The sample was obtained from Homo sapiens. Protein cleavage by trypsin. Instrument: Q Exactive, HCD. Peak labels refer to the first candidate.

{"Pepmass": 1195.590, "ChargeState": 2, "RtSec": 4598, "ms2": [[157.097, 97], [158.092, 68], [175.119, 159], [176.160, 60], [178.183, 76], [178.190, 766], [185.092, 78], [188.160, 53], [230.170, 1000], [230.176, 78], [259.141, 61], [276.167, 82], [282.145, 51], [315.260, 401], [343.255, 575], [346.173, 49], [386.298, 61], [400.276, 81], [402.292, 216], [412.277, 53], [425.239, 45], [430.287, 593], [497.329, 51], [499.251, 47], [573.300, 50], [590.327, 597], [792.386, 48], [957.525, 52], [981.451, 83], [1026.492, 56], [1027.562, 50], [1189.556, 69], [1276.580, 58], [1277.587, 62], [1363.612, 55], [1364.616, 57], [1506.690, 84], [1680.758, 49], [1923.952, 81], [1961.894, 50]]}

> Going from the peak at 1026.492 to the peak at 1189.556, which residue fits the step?
The gap comes to 163.064. The residue that fits is tyrosine (Y), residue mass 163.063.

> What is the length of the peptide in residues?
21 residues in total.

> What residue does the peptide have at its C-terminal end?
Arginine [R].

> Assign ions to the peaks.
175.119 [y1 +R] | 276.167 [y2 +T] | 590.327 [y5 +LNS] | 792.386 [y7 +SD] | 1026.492 [y9 +SF] | 1189.556 [y10 +Y] | 1276.580 [y11 +S] | 1363.612 [y12 +S] | 343.255 [b1 +(+229.16)-L] | 430.287 [b2 +S] | 1027.562 [b9] | 158.092 [y1-NH3] | 259.141 [y2-NH3] | 346.173 [y3-NH3] | 573.300 [y5-NH3] | 412.277 [b2-H2O] | 315.260 [a1] | 402.292 [a2] | 157.097 [int. SP-CO] | 185.092 [int. SP] | 282.145 [int. SPP] | 230.170 [cleaved tag] | 1277.587 [y11 isotope] | 1364.616 [y12 isotope]

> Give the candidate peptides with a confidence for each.
1. (+229.16)-LSPPSSSAASSYSFSDLNSTR (almost certain, 99%)